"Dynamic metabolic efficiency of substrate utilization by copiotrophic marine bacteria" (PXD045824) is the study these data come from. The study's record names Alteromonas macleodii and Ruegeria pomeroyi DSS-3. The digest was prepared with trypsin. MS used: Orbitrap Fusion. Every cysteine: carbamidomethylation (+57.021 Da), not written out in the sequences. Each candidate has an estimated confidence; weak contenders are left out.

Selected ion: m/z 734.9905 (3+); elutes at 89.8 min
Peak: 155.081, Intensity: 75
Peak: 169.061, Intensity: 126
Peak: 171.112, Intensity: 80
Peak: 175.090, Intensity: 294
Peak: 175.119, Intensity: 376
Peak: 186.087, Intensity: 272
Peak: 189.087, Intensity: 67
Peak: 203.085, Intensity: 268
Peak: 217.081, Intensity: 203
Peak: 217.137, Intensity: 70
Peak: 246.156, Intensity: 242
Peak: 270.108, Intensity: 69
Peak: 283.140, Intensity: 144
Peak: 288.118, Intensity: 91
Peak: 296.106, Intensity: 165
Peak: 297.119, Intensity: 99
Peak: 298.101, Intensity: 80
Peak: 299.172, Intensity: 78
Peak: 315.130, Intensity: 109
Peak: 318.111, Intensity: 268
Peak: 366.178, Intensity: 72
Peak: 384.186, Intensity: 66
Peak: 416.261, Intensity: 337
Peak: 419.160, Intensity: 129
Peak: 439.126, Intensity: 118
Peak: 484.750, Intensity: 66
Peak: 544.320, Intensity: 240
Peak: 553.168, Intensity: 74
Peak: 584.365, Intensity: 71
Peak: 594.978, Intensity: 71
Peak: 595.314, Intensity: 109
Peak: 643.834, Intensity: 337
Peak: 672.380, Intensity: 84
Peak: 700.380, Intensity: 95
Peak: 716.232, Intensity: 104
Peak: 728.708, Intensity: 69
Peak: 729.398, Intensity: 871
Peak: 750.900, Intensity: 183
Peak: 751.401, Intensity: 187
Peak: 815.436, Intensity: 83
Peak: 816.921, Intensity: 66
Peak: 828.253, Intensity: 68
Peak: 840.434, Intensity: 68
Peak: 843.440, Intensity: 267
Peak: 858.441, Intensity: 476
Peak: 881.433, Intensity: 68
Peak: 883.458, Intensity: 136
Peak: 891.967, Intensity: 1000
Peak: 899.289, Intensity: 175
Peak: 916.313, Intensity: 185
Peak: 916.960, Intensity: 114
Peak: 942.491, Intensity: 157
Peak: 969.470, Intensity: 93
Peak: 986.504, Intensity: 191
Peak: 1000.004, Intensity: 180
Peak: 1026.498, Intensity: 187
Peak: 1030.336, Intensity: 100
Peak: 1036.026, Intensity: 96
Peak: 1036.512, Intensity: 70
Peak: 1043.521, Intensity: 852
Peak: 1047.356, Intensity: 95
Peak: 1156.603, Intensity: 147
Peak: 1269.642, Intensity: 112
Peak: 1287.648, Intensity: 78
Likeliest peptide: CYDNYEAMIGQEGQQGLAR
How sure: confident
Modified residues: only the fixed ones
Formula: C91H139N27O33S2
Monoisotopic mass: 2201.9470 Da
Error: +1.2 ppm
Bond coverage: 14 of 18
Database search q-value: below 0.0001
Precursor neutral mass: 2201.950 Da
Interpreted peaks: 175.119 is y1+; 246.156 is y2+; 416.261 is y4+; 544.320 is y5+; 672.380 is y6+; 729.398 is y7+; 858.441 is y8+; 986.504 is y9+; 1043.521 is y10+; 1156.603 is y11+; 1287.648 is y12+; 439.126 is b3+; 553.168 is b4+; 716.232 is b5+; 916.313 is b7+; 1047.356 is b8+; 840.434 is y8-H2O+; 969.470 is y9-NH3+; 484.750 is y9-H2O++; 1026.498 is y10-NH3+; 1269.642 is y12-H2O+; 828.253 is b6-NH3+; 899.289 is b7-NH3+; 1030.336 is b8-NH3+; 296.106 is a2+; 171.112 is int(IG); 175.090 is int(AM-CO); 186.087 is int(GQ); 203.085 is int(AM); 297.119 is int(GQE-H2O); 299.172 is int(IGQ); 315.130 is int(GQE)